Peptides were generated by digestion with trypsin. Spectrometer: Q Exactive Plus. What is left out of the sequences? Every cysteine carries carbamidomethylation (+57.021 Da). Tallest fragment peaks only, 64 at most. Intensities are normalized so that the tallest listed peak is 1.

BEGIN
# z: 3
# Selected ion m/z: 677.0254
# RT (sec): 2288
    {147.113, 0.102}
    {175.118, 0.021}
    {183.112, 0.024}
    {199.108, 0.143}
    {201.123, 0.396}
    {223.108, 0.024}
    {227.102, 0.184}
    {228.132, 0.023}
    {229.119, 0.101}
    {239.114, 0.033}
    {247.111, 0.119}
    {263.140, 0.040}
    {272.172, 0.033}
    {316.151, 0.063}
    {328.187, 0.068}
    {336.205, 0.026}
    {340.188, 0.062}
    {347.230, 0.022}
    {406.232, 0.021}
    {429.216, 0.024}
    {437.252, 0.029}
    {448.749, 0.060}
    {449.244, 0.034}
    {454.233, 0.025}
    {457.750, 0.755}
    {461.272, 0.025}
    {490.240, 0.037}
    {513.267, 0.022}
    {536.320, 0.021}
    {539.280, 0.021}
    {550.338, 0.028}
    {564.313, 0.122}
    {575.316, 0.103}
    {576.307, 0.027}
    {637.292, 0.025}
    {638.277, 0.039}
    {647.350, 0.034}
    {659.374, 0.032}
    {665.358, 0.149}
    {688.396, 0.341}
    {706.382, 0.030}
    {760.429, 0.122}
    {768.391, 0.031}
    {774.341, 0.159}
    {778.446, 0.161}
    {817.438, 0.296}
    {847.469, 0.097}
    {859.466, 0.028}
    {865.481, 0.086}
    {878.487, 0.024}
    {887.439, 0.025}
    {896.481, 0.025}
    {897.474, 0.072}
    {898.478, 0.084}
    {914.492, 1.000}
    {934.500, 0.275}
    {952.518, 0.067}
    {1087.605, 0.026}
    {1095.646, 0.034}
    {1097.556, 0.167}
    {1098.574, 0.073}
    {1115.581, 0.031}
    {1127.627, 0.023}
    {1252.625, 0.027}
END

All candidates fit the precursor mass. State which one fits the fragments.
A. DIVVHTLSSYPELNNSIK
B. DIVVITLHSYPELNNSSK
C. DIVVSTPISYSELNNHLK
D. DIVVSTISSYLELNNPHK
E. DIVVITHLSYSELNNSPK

Choice A (DIVVHTLSSYPELNNSIK). Match counts for b and y ions: 17 for A, 4 for B, 3 for C, 3 for D and 4 for E.

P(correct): 99%
Peak annotations: 147.113 [y1], 199.108 [internal-PE-CO], 201.123 [a2], 227.102 [internal-PE], 229.119 [b2], 239.114 [internal-HT], 328.187 [b3], 336.205 [internal-VVH], 340.188 [internal-PEL], 347.230 [y3], 437.252 [internal-VVHT], 448.749 [y8-H2O^2+], 449.244 [y8-NH3^2+], 454.233 [internal-PELN], 457.750 [y8^2+], 461.272 [y4], 536.320 [a5], 539.280 [y9^2+], 564.313 [b5], 575.316 [y5], 647.350 [b6-H2O], 665.358 [b6], 688.396 [y6], 760.429 [b7-H2O], 778.446 [b7], 817.438 [y7], 847.469 [b8-H2O], 865.481 [b8], 896.481 [y8-H2O], 897.474 [y8-NH3], 914.492 [y8], 934.500 [b9-H2O], 952.518 [b9], 1097.556 [b10-H2O], 1115.581 [b10]